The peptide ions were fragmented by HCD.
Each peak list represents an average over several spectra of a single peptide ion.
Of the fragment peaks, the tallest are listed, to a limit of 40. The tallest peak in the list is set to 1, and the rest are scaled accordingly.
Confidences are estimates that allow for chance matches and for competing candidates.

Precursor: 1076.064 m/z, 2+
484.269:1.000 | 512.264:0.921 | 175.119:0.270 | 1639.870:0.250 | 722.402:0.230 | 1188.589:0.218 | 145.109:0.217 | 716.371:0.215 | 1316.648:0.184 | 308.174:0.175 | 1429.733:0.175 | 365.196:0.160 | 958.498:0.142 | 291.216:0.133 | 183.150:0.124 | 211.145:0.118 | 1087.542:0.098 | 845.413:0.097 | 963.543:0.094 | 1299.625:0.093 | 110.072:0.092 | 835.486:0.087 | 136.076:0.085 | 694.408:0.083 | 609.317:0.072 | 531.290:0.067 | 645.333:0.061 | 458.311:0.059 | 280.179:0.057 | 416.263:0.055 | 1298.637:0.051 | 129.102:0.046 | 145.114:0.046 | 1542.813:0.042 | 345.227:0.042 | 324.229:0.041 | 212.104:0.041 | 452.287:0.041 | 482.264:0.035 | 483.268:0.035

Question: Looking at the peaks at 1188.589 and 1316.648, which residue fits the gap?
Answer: A residue mass of 128.059, that of glutamine (Q), matches the observed gap of 128.059.

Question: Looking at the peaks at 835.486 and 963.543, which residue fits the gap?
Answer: Gap of 128.057 observed, consistent with residue mass 128.059 for glutamine (Q).

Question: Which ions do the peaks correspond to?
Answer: imm Y 136.076, whole tag 145.109, y1 175.119, int PI-CO 183.150, int PI 211.145, a1 280.179, b1 308.174, int PIL 324.229, b2 365.196, int PILQ 452.287, a3 484.269, b3 512.264, y4 531.290, b4 609.317, y5 645.333, a5 694.408, y6 716.371, b5 722.402, b6 835.486, y7 845.413, y8 958.498, b7 963.543, y9 1087.542, y10 1188.589, y11-H2O 1298.637, y11-NH3 1299.625, y11 1316.648, y12 1429.733, y13 1542.813, y14 1639.870

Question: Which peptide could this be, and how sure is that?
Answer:
1. [iTRAQ4plex]-YGFPILQTEIEANNIER: 0.99

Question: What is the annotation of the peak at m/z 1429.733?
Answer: Ion: y12. m/z: 1429.733. Corresponds to the last 12 residues (LQTEIEANNIER), charge 1+.

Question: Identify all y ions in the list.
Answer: y1, y4, y5, y6, y7, y8, y9, y10, y11, y12, y13 and y14.

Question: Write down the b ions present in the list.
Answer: b1, b2, b3, b4, b5, b6 and b7.